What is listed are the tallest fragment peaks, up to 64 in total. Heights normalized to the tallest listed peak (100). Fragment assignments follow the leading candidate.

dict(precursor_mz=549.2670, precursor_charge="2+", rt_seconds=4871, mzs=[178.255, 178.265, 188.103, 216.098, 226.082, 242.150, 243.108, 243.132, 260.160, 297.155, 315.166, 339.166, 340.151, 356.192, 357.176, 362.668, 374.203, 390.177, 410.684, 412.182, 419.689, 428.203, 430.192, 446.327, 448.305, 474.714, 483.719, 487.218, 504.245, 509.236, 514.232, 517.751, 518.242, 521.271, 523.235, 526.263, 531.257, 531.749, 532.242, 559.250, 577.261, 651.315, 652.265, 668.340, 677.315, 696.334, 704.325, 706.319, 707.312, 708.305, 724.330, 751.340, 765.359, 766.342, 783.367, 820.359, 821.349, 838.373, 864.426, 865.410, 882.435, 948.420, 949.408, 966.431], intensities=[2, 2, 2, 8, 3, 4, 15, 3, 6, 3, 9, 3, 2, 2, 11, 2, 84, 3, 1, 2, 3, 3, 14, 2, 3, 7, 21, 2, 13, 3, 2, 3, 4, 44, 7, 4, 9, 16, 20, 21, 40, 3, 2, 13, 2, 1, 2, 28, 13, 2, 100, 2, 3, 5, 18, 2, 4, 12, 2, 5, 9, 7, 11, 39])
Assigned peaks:
  260.160 y2 +QI
  374.203 y3 +N
  521.271 y4 +F
  668.340 y5 +F
  783.367 y6 +D
  882.435 y7 +V
  216.098 b2 +NT
  315.166 b3 +V
  430.192 b4 +D
  577.261 b5 +F
  724.330 b6 +F
  838.373 b7 +N
  966.431 b8 +Q
  242.150 y2-H2O
  243.132 y2-NH3
  356.192 y3-H2O
  357.176 y3-NH3
  504.245 y4-NH3
  651.315 y5-NH3
  765.359 y6-H2O
  766.342 y6-NH3
  864.426 y7-H2O
  865.410 y7-NH3
  297.155 b3-H2O
  412.182 b4-H2O
  559.250 b5-H2O
  706.319 b6-H2O
  820.359 b7-H2O
  821.349 b7-NH3
  948.420 b8-H2O
  949.408 b8-NH3
  188.103 a2
  696.334 a6
  243.108 internal NQ
  390.177 internal FNQ
  509.236 internal VDFF
Assignment: NTVDFFNQI
Assignment confidence: near certain, 99%
Mass error: +0.5 ppm
Neutral mass: 1096.519 Da

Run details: Sampled organism(s): Homo sapiens. Proteolytic digestion was not part of the sample preparation. MS2 spectra: CID, acquired on Orbitrap Fusion Lumos.